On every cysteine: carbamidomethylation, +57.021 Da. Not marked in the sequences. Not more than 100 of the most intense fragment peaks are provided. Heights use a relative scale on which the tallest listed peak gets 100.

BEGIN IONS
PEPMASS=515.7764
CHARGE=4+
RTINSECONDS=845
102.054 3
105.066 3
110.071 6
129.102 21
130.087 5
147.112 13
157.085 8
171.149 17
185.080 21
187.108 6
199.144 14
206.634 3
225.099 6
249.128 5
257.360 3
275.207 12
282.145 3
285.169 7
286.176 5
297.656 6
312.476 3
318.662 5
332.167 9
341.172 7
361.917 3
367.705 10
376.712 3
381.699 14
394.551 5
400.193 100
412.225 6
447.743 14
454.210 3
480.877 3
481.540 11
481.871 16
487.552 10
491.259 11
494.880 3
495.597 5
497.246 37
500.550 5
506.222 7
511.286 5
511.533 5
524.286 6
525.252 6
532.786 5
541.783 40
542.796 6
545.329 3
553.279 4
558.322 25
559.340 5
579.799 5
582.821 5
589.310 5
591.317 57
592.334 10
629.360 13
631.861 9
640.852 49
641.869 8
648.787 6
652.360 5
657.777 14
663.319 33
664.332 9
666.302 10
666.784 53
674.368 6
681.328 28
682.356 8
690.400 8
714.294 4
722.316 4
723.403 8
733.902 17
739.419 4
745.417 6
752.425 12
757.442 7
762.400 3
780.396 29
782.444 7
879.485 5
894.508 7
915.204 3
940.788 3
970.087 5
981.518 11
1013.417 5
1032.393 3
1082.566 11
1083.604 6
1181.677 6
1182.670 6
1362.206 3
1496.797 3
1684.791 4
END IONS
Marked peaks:
102.054 E immonium
110.071 H immonium
129.102 y1-18
130.087 y1-17
147.112 y1
171.149 VV-28 internal
187.108 SV internal
199.144 VV internal
225.099 SH internal
249.128 b4^2
275.207 y2
282.145 PPS internal
285.169 b2
286.176 SVV internal
297.656 b5^2
332.167 b6-18^2
341.172 b6^2
381.699 b7-18^2
394.551 y11^3
400.193 b3
447.743 y8^2
491.259 y9^2
497.246 b4
532.786 y10-18^2
541.783 y10^2
558.322 y5
591.317 y11^2
629.360 y6
640.852 y12^2
663.319 b6-18
681.328 b6
733.902 y14^2
739.419 y7-18
762.400 b7-18
780.396 b7
879.485 b8
981.518 y9
1082.566 y10
Peptide matches: {"RQDPPSVVVTSHQAPGEKK": "99%"}
Modifications: none; Formula: C88H146N28O29; Error: -2.2 ppm; Species: Homo sapiens; Measured neutral mass: 2059.076 Da

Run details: Material from Homo sapiens was analysed. Fragmentation used: HCD.